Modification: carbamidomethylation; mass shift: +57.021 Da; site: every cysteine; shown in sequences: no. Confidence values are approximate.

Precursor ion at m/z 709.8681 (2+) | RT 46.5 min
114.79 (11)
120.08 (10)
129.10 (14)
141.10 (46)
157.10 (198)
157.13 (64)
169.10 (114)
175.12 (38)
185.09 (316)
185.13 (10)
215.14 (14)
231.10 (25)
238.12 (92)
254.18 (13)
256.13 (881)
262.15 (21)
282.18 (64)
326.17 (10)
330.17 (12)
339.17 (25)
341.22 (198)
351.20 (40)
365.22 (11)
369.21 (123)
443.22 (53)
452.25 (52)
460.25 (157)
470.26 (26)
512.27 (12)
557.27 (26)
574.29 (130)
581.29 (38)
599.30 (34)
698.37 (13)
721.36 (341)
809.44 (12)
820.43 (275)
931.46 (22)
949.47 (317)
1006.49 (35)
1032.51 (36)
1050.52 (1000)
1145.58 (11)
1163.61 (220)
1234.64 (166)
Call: SPAITEVFNPTSR, 99%
PTMs: none; Calculated monoisotopic mass: 1417.7201 Da; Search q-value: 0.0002; Precursor neutral mass: 1417.722 Da; Order taken from the database: S1-P2, P10-T11
Ions assigned:
| m/z | ion |
|---|---|
| 120.08 | imm(F) |
| 141.10 | int. PA-CO |
| 157.10 | a2+ |
| 157.13 | int. AI-CO |
| 169.10 | int. PA |
| 175.12 | y1+ |
| 185.09 | b2+ |
| 185.13 | int. AI |
| 215.14 | int. IT |
| 231.10 | int. TE |
| 238.12 | b3-H2O+ |
| 256.13 | b3+ |
| 262.15 | y2+ |
| 282.18 | int. PAI |
| 330.17 | int. TEV |
| 341.22 | a4+ |
| 351.20 | b4-H2O+ |
| 369.21 | b4+ |
| 443.22 | y4-NH3+ |
| 452.25 | b5-H2O+ |
| 460.25 | y4+ |
| 470.26 | b5+ |
| 512.27 | int. PAITE |
| 557.27 | y5-NH3+ |
| 574.29 | y5+ |
| 581.29 | b6-H2O+ |
| 599.30 | b6+ |
| 698.37 | b7+ |
| 721.36 | y6+ |
| 820.43 | y7+ |
| 931.46 | y8-H2O+ |
| 949.47 | y8+ |
| 1032.51 | y9-H2O+ |
| 1050.52 | y9+ |
| 1163.61 | y10+ |
| 1234.64 | y11+ |

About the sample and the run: Experimental condition: organism: biofilm bacterial community (Sphingomonas, Caulobacter, Acidovorax); material: biofilm scraped from pool wall; setting: storage pool for radioactive materials in a nuclear facility. The peptides result from digestion with trypsin. The spectra were recorded on Q Exactive HF.